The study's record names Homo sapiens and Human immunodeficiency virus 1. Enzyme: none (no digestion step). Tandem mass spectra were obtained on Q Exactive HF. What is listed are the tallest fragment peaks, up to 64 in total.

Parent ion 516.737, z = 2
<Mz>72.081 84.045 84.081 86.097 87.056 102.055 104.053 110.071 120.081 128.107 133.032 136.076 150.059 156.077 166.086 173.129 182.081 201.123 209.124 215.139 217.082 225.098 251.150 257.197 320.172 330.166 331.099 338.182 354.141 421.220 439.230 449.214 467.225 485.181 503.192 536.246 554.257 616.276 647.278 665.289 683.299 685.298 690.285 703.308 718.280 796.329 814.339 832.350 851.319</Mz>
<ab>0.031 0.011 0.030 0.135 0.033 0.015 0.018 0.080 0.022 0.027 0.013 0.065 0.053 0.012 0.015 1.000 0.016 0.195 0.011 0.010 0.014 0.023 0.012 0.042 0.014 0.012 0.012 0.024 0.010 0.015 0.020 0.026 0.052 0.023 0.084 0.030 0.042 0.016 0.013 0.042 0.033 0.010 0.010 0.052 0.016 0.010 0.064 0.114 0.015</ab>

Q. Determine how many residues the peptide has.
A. The peptide is 9 residues long.

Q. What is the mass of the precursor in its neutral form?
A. Taking the proton mass 1.00728 off the m/z and then multiplying by 2 gives 1031.459 Da.

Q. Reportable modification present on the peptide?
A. No modifications to list.

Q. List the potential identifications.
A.
  SIESIHSEM (prob. 0.99)

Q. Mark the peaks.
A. 150.059 y1, 503.192 y4, 616.276 y5, 703.308 y6, 832.350 y7, 201.123 b2, 330.166 b3, 485.181 y4-18, 685.298 y6-18, 814.339 y7-18, 173.129 a2, 217.082 internal ES, 225.098 internal HS, 251.150 internal IH, 320.172 internal SIH-18, 338.182 internal SIH, 354.141 internal HSE, 467.225 internal ESIH, 84.045 imm(E-18), 86.097 imm(L/I), 102.055 imm(E), 104.053 imm(M), 110.071 imm(H)

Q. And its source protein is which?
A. E3 ubiquitin-protein ligase RNF19A (RNF19A, Q9NV58, Homo sapiens), residues 93 to 101.

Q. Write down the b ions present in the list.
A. b2 and b3.

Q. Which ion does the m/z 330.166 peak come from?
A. m/z 330.166 is identified as b3, representing the first 3 residues (SIE), charge 1+.

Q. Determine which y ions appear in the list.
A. y1, y4, y5, y6 and y7.